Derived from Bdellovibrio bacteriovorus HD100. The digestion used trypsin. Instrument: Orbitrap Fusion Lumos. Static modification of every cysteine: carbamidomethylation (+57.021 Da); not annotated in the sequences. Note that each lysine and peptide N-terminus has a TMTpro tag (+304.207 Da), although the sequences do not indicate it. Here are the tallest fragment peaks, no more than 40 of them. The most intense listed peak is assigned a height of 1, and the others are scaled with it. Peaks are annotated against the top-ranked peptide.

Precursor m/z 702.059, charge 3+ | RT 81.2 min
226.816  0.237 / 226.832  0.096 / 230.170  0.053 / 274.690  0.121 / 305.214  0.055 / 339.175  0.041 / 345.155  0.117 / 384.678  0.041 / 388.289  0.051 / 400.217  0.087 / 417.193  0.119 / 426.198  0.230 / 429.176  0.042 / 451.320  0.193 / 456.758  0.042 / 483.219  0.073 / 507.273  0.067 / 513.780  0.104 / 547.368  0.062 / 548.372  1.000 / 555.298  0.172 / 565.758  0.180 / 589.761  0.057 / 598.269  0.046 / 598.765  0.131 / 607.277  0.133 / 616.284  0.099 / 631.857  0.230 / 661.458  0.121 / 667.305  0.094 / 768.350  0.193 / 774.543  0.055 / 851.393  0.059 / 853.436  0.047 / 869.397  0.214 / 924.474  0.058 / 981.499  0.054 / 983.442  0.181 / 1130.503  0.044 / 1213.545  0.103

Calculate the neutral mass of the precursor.
The value is 2103.155 Da, the product of (m/z − 1.00728) and 3.

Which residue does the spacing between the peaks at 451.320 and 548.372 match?
The gap amounts to 97.052; the matching residue is proline (P) at residue mass 97.053.

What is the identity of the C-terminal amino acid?
Lysine, K.

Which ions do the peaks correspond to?
y1 +K (451.320); y2 +P (548.372); y2++ (274.690); y3 +L (661.458); y4 +L (774.543); b2 +SD (507.273); b3 +C (667.305); b4 +T (768.350); b5 +T (869.397); b6 +N (983.442); b7 +F (1130.503); b5-H2O (851.393); b8-H2O (1213.545); whole tag (305.214)

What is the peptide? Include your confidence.
SDCTTNFTVLLPK
ID confidence: 0.99

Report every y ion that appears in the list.
y1, y2, y3 and y4.